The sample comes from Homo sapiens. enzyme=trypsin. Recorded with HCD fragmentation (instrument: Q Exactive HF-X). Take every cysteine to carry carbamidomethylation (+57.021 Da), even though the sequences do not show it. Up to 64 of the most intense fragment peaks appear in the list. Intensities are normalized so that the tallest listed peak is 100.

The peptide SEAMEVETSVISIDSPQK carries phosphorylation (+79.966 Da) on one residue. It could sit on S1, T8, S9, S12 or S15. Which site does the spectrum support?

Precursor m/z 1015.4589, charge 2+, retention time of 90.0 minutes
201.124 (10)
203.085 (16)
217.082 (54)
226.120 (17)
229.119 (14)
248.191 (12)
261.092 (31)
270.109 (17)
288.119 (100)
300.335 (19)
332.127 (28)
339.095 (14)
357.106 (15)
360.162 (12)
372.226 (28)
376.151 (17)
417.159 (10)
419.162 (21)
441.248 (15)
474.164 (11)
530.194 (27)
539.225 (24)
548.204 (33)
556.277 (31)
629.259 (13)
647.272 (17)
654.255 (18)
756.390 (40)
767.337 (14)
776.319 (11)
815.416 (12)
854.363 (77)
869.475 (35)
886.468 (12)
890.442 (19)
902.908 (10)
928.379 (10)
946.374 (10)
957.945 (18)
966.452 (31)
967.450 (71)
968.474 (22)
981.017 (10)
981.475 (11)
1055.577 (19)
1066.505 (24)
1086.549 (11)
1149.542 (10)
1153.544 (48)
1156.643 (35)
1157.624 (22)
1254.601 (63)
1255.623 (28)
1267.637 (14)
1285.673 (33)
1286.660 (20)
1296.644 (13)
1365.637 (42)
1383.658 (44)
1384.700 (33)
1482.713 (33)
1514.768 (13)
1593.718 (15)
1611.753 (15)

S15 is the modified position, so the peptide reads SEAMEVETSVISIDS[+79.9663]PQK. The ions y(4) at 539.225, y(5) at 654.255 and y(6) at 767.337 fit S15 and not S12. For y(4) at 539.225, y(7) at 854.363 and y(8) at 967.450, S15 gives a match and placement on S9 gives none. The ions y(7) at 854.363, y(8) at 967.450 and y(10) at 1153.544 fit S15 and not T8.

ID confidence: firm, 99%
What each peak is:
201.124 → internal IS
203.085 → internal AM
217.082 → b(2)
226.120 → internal PQ
229.119 → internal EV
261.092 → internal ME
270.109 → b(3)-H2O
288.119 → b(3)
332.127 → internal EAM
360.162 → internal MEV
372.226 → y(3)
419.162 → b(4)
441.248 → y(4)-H3PO4
530.194 → b(5)-H2O
539.225 → y(4)
548.204 → b(5)
556.277 → y(5)-H3PO4
629.259 → b(6)-H2O
647.272 → b(6)
654.255 → y(5)
756.390 → y(7)-H3PO4
767.337 → y(6)
776.319 → b(7)
854.363 → y(7)
869.475 → y(8)-H3PO4
946.374 → b(9)-H2O
967.450 → y(8)
1055.577 → y(10)-H3PO4
1153.544 → y(10)
1254.601 → y(11)
1285.673 → y(12)-H3PO4
1365.637 → y(12)-H2O
1383.658 → y(12)
1482.713 → y(13)
1611.753 → y(14)